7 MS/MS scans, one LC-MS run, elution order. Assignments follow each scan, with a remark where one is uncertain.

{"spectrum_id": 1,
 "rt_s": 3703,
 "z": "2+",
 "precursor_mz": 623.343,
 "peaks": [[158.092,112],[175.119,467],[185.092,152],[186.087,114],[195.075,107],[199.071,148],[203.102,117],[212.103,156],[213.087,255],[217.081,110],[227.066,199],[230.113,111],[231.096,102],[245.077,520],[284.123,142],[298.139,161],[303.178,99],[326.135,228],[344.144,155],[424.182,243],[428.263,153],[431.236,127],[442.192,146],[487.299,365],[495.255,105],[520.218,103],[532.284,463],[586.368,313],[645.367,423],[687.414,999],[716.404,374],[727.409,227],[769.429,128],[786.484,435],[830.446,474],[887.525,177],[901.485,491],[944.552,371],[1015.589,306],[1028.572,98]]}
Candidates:
1. ETAGTVTVAQIR	almost certain, 99%
Chemical formula: C52H92N16O19; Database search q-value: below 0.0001; Measured neutral mass: 1244.671 Da
Assignments: 158.092 is y1-17 | 175.119 is y1 | 203.102 is a2 | 212.103 is int TAG-18 | 213.087 is b2-18 | 230.113 is int TAG | 231.096 is b2 | 284.123 is b3-18 | 442.192 is b5-18 | 487.299 is y4 | 586.368 is y5 | 687.414 is y6 | 786.484 is y7 | 887.525 is y8 | 944.552 is y9 | 1015.589 is y10
Probable second peptide in the scan: EDVANALTQQR (2+, m/z 622.81): 245.077 is b2 | 303.178 is y2 | 344.144 is b3 | 431.236 is y3 | 532.284 is y4 | 645.367 is y5 | 716.404 is y6 | 830.446 is y7 | 901.485 is y8

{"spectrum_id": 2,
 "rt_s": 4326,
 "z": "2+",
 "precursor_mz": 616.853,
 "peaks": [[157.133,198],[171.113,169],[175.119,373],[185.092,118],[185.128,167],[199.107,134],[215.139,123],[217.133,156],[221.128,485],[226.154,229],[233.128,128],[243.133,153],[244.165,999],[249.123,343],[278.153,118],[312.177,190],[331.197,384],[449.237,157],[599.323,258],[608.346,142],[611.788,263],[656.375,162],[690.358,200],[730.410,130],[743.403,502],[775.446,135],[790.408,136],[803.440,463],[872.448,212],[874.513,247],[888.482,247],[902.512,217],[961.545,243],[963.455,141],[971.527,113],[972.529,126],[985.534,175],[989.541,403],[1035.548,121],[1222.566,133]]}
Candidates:
1. RIEVASFVSPK	highly likely, 90%
Chemical formula: C56H93N15O16; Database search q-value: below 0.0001; Measured neutral mass: 1231.691 Da
Assignments: 226.154 is y2-18 | 244.165 is y2 | 331.197 is y3 | 608.346 is precursor-17^2+ | 656.375 is b6 | 775.446 is a7 | 803.440 is b7 | 874.513 is a8 | 902.512 is b8 | 961.545 is a9 | 971.527 is b9-18 | 972.529 is b9-18 isotope | 989.541 is b9

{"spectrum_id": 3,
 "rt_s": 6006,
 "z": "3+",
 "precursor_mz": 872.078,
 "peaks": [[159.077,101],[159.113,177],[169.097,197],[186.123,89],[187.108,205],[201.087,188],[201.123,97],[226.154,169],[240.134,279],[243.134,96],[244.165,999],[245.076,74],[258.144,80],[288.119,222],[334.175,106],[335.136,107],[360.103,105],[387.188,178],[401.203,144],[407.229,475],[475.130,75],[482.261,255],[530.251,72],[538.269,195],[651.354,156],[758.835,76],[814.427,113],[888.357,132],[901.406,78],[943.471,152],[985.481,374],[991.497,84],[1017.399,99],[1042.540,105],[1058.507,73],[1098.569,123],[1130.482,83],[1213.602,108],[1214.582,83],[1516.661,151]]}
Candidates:
1. VSAELEGKEVDDEDLNGYLMYPK	almost certain, 99%
Chemical formula: C114H176N26O42S; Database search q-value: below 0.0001; Measured neutral mass: 2613.212 Da
Assignments: 159.077 is int SA | 159.113 is a2 | 169.097 is b2-18 | 186.123 is int GK | 187.108 is b2 | 201.087 is int AE | 226.154 is y2-18 | 240.134 is b3-18 | 243.134 is int EL | 244.165 is y2 | 245.076 is int DE | 258.144 is b3 | 288.119 is int SAE | 334.175 is int GYL | 335.136 is int NGY | 360.103 is int DDE | 387.188 is b4 | 401.203 is int SAEL | 407.229 is y3 | 475.130 is int DDED | 482.261 is b5-18 | 538.269 is y4 | 651.354 is y5 | 758.835 is b14^2+ | 814.427 is b8 | 943.471 is b9 | 985.481 is y8 | 1042.540 is b10 | 1098.569 is y9 | 1213.602 is y10 | 1516.661 is b14

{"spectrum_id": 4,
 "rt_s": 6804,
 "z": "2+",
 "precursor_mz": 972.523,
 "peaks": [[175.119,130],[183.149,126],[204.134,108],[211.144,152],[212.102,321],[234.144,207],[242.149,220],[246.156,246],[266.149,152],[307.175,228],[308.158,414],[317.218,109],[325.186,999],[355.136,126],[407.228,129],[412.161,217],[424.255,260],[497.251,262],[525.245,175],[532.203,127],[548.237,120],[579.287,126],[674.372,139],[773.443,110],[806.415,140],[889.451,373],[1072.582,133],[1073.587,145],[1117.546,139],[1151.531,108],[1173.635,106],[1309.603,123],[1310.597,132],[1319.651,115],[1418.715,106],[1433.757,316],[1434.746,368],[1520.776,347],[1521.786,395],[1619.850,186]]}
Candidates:
1. NPIVSPYTGEIVELDLGK	almost certain, 99%
Chemical formula: C88H142N20O29; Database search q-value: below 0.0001; Measured neutral mass: 1943.031 Da
Assignments: 183.149 is int PI-28 | 204.134 is y2 | 211.144 is int PI | 212.102 is b2 | 307.175 is b3-18 | 308.158 is b3-17 | 317.218 is y3 | 325.186 is b3 | 407.228 is b4-17 | 424.255 is b4 | 548.237 is int PYTGE | 674.372 is y6 | 773.443 is y7 | 1072.582 is y10 | 1073.587 is y10 isotope | 1173.635 is y11 | 1433.757 is y13 | 1520.776 is y14 | 1521.786 is y14 isotope | 1619.850 is y15

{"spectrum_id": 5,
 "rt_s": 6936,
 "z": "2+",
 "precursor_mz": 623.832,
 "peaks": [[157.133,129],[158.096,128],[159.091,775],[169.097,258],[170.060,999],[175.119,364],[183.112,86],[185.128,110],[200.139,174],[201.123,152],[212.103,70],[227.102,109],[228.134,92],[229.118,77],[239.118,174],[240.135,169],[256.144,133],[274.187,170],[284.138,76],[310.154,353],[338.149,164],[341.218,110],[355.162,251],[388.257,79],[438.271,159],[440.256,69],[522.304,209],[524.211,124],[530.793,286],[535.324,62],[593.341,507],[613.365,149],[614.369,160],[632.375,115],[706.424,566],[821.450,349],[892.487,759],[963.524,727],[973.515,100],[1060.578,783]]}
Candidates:
1. WPAADIAAYLR	almost certain, 99%
Chemical formula: C59H87N15O15; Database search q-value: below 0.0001; Measured neutral mass: 1245.649 Da
Assignments: 157.133 is int IA-28 | 159.091 is imm. W | 169.097 is int PA | 175.119 is y1 | 185.128 is int IA | 201.123 is int DI-28 | 229.118 is int DI | 240.135 is int PAA | 256.144 is a2 | 284.138 is b2 | 355.162 is int PAAD | 522.304 is y4 | 530.793 is y10^2+ | 593.341 is y5 | 706.424 is y6 | 821.450 is y7 | 892.487 is y8 | 963.524 is y9 | 1060.578 is y10

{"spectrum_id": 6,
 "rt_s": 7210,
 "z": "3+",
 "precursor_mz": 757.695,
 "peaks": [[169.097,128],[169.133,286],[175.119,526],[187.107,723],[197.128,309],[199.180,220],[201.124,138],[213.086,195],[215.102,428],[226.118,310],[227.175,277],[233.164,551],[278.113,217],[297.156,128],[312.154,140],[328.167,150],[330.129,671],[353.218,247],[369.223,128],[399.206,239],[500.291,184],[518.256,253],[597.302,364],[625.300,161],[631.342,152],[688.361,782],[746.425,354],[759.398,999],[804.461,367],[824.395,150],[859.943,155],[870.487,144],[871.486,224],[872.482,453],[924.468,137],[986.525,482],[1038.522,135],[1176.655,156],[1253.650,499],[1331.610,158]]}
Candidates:
1. DVDVPVMAITC(cam)ETDHIAAWK	about even, 60%
2. something else	about even, 40%
Measured neutral mass: 2270.063 Da
Assignments: 187.107 is a2 | 215.102 is b2 | 330.129 is b3 | 924.468 is y8-17 | 1331.610 is y11

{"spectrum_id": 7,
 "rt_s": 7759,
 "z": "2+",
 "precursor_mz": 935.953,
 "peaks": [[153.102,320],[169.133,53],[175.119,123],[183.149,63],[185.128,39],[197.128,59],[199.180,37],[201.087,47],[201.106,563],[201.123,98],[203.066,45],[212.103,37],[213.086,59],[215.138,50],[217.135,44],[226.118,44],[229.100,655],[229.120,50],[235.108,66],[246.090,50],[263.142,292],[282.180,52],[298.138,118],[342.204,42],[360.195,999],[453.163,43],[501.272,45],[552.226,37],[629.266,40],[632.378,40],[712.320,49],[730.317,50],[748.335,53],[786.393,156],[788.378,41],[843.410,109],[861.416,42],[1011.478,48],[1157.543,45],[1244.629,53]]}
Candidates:
1. DSITTETLVDSSYVPMI	highly likely, 90%
Chemical formula: C81H131N17O31S; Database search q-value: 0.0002; Measured neutral mass: 1869.891 Da
Assignments: 203.066 is b2 | 263.142 is y2 | 298.138 is b3-18 | 360.195 is y3 | 453.163 is int DSSY | 730.317 is b7-18 | 748.335 is b7 | 843.410 is b8-18 | 861.416 is b8

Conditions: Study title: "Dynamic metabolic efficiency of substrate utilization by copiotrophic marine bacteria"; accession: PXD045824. Organisms in this study: Alteromonas macleodii and Ruegeria pomeroyi DSS-3. Two copiotrophic marine bacteria, Ruegeria pomeroyi DSS-3 and Alteromonas macleodii MIT1002, were grown in batch culture on glucose, acetate, or both at equal carbon equivalents. Growth, uptake, respiration and gene and protein expression were followed through the growth cycle to understand determinants of bacterial growth and carbon use efficiency. Proteomes of biological triplicates were measured by label-free LC-MS/MS. The digest was prepared with trypsin. The mass spectrometer was Orbitrap Fusion.